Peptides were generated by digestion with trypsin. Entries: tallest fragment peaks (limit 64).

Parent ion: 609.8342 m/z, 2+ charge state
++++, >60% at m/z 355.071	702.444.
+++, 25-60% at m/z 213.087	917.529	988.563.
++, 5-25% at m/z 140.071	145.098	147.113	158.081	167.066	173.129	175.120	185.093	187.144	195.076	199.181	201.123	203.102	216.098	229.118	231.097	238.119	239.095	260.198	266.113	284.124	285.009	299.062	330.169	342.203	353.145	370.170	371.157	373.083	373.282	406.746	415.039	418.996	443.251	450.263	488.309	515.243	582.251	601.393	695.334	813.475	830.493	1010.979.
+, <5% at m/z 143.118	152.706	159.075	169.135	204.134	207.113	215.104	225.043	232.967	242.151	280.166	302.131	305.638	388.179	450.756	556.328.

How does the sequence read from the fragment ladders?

At charge 2+, a precursor m/z of 609.8342 gives a neutral mass of 1217.654 Da.

Reading from the C-terminal end, the y series starts at water plus a proton (19.018):
y1 147.113: +128.095 = K
y2 260.198: +113.085 = L/I
y3 373.282: +113.084 = L/I
y4 488.309: +115.027 = D
y5 601.393: +113.084 = L/I
y6 702.444: +101.051 = T
y7 830.493: +128.049 = Q
y8 917.529: +87.036 = S
y9 988.563: +71.034 = A
From: last y ion; to: whole peptide (MH+); difference: 230.10 = a gap that fits E + T, or M + V (order open)

Reading from the N-terminal end, the b series starts at a proton (1.007):
b2 231.097: +230.090 = a gap that fits E + T, or M + V (order open)
b3 302.131: +71.034 = A

From these steps alone: <gap 230.090>ASQTLDLLK. I and L are not distinguished.

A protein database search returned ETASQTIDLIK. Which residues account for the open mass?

The gap of 230.090 is ET, calculated 230.090.
The whole peptide comes to 1217.650 Da, against 1217.654 measured.

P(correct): 99%
Labelled peaks: y6+ 702.444, y8+ 917.529, y9+ 988.563, b2-H2O+ 213.087, y4+ 488.309, y1+ 147.113, b3-H2O+ 284.124, y7-NH3+ 813.475, y7+ 830.493, y5+ 601.393, y8-H2O++ 450.263, a2+ 203.102, y3+ 373.282, b4-H2O+ 371.157, b2+ 231.097, internal TID 330.169, internal SQ 216.098, y7-H2O++ 406.746, internal ID-CO 201.123, y2+ 260.198, internal TIDL 443.251, internal ID 229.118, internal IDL 342.203, b3+ 302.131, internal AS 159.075, y8-NH3++ 450.756